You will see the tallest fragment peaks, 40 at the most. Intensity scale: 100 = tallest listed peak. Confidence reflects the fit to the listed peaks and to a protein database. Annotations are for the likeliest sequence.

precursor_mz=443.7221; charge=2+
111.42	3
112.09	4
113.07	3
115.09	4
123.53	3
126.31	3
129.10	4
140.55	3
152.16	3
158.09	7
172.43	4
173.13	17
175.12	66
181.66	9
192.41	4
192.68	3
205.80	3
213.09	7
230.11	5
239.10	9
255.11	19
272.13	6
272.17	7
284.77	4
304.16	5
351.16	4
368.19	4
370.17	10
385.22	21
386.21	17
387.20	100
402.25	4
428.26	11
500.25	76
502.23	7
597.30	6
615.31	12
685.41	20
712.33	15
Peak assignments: y1 = 175.12, y3 = 387.20, y4 = 502.23, y5 = 615.31, y6^2 = 386.21, b2 = 272.13, b3 = 385.22, b4 = 500.25, b5 = 597.30, b6 = 712.33, y1-NH3 = 158.09, y3-NH3 = 370.17, b2-NH3 = 255.11, b3-NH3 = 368.19, internal DP = 213.09, imm(R-NH3) = 112.09
Best match: DRLDPDR
Assignment confidence: confident, 99%
Mods: none | Molecular formula: C35H59N13O14 | Source protein: L-gulono-1,4-lactone dehydrogenase (Rv1771, P9WIT3) | Residues: 409-415 | Protein's organism: Mycobacterium tuberculosis | Neutral mass: 885.430 Da

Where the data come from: Source species: Mycobacterium tuberculosis H37Rv. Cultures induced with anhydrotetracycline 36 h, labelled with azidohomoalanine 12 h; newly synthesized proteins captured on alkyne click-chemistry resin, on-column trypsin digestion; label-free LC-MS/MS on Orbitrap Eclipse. The sample was digested using trypsin. Measured on Orbitrap Eclipse.